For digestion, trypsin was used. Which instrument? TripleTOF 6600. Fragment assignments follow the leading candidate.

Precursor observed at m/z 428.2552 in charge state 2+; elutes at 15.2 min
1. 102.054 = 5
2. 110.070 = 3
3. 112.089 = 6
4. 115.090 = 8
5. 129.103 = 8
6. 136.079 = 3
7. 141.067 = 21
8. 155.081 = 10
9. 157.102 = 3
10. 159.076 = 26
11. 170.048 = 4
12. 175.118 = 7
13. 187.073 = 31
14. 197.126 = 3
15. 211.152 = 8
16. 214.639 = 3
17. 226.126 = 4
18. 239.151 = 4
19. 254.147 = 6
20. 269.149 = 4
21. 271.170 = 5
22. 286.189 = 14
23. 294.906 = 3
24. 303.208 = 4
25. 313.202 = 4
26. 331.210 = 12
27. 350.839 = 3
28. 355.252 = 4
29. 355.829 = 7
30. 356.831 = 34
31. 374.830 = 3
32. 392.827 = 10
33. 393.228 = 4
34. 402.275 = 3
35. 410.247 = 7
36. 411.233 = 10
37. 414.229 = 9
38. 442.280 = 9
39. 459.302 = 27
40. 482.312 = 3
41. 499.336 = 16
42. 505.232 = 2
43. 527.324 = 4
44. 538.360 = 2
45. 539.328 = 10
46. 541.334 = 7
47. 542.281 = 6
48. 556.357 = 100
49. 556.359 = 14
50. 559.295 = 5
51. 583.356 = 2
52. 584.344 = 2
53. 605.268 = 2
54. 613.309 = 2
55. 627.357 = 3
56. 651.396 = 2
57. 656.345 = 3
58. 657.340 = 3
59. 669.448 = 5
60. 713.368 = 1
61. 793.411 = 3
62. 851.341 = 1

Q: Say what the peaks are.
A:
402.275  y3 +VRK
459.302  y4 +G
556.357  y5 +P
669.448  y6 +L
187.073  b2 +GE
129.103  y1-H2O
286.189  y2-NH3
442.280  y4-NH3
539.328  y5-NH3
159.076  a2
155.081  internal-PG
102.054  immonium E

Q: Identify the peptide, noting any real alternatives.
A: GELPGVRK
Estimated probability: 0.98

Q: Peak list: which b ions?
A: b2.

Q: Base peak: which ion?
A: m/z 556.357 is assigned as y5, that is, the last 5 residues (PGVRK), charge 1+.

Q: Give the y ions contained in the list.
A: y3, y4, y5 and y6.

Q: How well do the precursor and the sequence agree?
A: Computed m/z 428.2560, giving -1.8 ppm error.